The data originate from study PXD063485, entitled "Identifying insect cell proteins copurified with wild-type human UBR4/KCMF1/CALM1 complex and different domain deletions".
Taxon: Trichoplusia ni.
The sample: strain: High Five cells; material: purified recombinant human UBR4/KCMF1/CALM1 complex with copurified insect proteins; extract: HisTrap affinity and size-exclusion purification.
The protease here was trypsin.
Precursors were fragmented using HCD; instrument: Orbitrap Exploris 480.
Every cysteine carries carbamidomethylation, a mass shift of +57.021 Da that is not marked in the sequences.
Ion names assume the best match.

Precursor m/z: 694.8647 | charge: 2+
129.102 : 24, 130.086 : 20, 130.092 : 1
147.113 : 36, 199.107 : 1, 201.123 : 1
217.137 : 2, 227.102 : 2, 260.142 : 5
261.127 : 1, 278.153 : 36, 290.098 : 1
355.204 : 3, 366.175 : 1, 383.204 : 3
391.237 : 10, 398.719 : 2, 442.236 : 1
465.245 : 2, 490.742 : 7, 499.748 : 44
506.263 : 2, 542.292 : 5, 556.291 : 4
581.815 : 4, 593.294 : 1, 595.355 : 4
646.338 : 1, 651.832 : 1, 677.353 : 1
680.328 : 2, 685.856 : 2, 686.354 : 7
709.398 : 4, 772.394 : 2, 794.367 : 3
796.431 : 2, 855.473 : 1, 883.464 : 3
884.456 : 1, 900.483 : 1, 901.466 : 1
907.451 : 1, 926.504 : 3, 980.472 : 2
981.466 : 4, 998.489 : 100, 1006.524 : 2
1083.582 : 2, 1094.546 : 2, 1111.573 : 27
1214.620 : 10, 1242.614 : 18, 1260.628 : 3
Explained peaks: 129.102 (y(1)-H2O); 130.086 (y(1)-NH3); 147.113 (y(1)); 199.107 (a(2)); 227.102 (b(2)); 260.142 (y(2)-H2O); 261.127 (y(2)-NH3); 278.153 (y(2)); 290.098 (SSD internal); 355.204 (b(6)++); 366.175 (b(3)-NH3); 383.204 (b(3)); 391.237 (y(3)); 398.719 (b(7)++); 442.236 (b(8)++); 465.245 (b(4)-NH3); 490.742 (b(9)-H2O++); 499.748 (b(9)++); 506.263 (y(4)); 556.291 (b(10)++); 581.815 (y(10)++); 593.294 (y(5)); 595.355 (b(5)); 646.338 (y(11)++); 680.328 (y(6)); 685.856 (prec-H2O++); 686.354 (prec-NH3++); 709.398 (b(6)); 794.367 (y(7)); 796.431 (b(7)); 855.473 (a(8)); 883.464 (b(8)); 907.451 (y(8)); 980.472 (b(9)-H2O); 981.466 (b(9)-NH3); 998.489 (b(9)); 1006.524 (y(9)); 1083.582 (a(10)); 1094.546 (b(10)-NH3); 1111.573 (b(10)); 1214.620 (a(11)); 1242.614 (b(11))
Best hit: PERVLNSSDIMK (99%)
Modifications: none; Molecular formula: C58H101N17O20S; Theoretical neutral mass: 1387.7129 Da; Bonds covered: 11 of 11; Protein match: Kinesin-like protein KIF20B isoform X1 (LOC113499871, A0A7E5W7P1); Stretches of unproven order: none